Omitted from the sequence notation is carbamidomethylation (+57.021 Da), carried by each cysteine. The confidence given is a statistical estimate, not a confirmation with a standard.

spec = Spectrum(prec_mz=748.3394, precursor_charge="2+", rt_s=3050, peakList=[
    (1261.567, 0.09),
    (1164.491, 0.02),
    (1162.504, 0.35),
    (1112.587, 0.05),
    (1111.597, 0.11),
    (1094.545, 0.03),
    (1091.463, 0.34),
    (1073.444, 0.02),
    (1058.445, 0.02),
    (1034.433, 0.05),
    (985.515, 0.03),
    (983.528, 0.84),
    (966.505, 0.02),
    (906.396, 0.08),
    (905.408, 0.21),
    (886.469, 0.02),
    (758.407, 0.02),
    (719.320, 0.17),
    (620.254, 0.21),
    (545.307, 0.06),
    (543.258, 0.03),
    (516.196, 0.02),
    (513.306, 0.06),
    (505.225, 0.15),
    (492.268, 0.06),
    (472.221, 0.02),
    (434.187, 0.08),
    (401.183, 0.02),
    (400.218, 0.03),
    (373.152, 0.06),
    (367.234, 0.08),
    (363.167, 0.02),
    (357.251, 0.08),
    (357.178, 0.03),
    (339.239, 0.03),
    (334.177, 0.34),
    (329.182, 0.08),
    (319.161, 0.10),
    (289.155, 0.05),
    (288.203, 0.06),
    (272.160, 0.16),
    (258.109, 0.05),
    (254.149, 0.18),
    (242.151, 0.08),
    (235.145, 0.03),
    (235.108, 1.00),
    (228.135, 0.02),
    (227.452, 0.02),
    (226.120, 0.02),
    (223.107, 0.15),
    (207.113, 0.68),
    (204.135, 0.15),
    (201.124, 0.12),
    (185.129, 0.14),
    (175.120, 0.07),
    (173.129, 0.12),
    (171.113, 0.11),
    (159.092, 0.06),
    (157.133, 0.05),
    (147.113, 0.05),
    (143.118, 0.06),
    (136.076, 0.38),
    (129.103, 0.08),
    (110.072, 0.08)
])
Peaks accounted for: y(1)+ 147.113, y(2)+ 204.135, y(3)+ 319.161, y(4)+ 434.187, y(5)+ 505.225, y(6)+ 620.254, y(7)+ 719.320, y(8)+ 905.408, y(9)+ 1034.433, y(10)+ 1091.463, y(11)+ 1162.504, y(12)+ 1261.567, b(2)+ 235.108, b(3)+ 334.177, y(1)-H2O+ 129.103, y(10)-H2O+ 1073.444, a(2)+ 207.113, internal VA-CO 143.118, internal VA 171.113, internal VAG 228.135, internal AGE 258.109, internal VAGE 357.178, internal GEW 373.152, internal WVD 401.183, internal GEWV 472.221, imm Y 136.076, imm W 159.092
Peptide call: AYVAGEWVDADDGK 0.99
Mods: none | Calculated monoisotopic mass: 1494.6627 Da | Mass error: +1.0 ppm | Intensity explained: 61% | Bonds covered: 12 of 13 | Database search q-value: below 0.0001 | Protein's organism: Paracoccus denitrificans | Order not shown by the fragments: A1-Y2
Probable second peptide in the scan: LASLQPQNVQEIR (2+), giving y(1)+ 175.120, b(2)+ 185.129, b(3)+ 272.160, y(2)+ 288.203, b(5)+ 513.306, y(4)+ 545.307, y(7)+ 886.469, y(8)+ 983.528

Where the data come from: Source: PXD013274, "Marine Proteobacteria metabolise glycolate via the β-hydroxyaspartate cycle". The sample was sourced from Paracoccus denitrificans PD1222. Sample conditions: strain: PD1222; material: cells; time: mid-exponential phase; extract: SDS lysate, tryptic peptides (SP3). Peptides were produced with trypsin as the protease. The spectra were recorded on Q Exactive.